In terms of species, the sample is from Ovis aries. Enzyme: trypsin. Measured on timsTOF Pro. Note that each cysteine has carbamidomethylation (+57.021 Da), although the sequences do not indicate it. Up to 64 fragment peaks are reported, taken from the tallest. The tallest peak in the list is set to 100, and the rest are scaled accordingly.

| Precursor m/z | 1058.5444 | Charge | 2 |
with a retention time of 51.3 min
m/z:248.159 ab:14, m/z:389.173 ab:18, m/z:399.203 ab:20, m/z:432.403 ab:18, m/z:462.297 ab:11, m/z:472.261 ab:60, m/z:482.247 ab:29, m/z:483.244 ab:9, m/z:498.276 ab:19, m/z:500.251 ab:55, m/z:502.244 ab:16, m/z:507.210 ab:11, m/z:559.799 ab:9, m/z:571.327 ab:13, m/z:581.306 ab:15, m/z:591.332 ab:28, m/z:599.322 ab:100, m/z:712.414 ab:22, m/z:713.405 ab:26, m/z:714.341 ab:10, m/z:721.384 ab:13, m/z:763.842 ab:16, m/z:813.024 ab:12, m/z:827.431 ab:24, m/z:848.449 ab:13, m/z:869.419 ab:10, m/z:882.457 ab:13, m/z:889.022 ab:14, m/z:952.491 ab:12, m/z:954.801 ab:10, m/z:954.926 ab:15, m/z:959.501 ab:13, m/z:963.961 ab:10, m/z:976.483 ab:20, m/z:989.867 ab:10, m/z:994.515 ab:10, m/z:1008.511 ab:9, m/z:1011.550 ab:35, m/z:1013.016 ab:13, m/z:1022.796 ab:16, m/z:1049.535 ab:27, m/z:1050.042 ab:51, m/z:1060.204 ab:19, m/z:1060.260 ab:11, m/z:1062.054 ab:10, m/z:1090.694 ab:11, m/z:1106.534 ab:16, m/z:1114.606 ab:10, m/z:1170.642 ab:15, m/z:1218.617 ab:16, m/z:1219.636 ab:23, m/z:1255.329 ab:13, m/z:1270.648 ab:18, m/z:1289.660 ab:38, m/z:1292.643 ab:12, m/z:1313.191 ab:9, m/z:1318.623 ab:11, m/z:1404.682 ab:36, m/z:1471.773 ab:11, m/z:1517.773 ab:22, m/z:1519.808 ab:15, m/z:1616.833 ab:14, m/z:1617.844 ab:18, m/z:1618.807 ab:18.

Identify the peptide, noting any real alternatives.
TPMGIVLDALEQQEETITK (very high, 99%)

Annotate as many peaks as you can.
ion	m/z
y2	248.159
y4	462.297
y5	591.332
y7	848.449
y8	976.483
y10	1218.617
y11	1289.660
y12	1404.682
y13	1517.773
y14	1616.833
y17²⁺	959.501
b5	500.251
b6	599.322
b7	712.414
b8	827.431
b10	1011.550
b5-H2O	482.247
b6-H2O	581.306
a5	472.261
a6	571.327
precursor-H2O²⁺	1049.535
precursor-NH3²⁺	1050.042
int PMGI	399.203
int PMGIV	498.276
y14+i	1617.844

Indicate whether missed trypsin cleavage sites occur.
No.

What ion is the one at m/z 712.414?
The ion b7 accounts for m/z 712.414: the first 7 residues (TPMGIVL), charge 1+.

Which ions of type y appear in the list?
y2, y4, y5, y7, y8, y10, y11, y12, y13, y14 and y17.

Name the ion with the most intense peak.
m/z 599.322 is assigned as b6, that is, the first 6 residues (TPMGIV), charge 1+.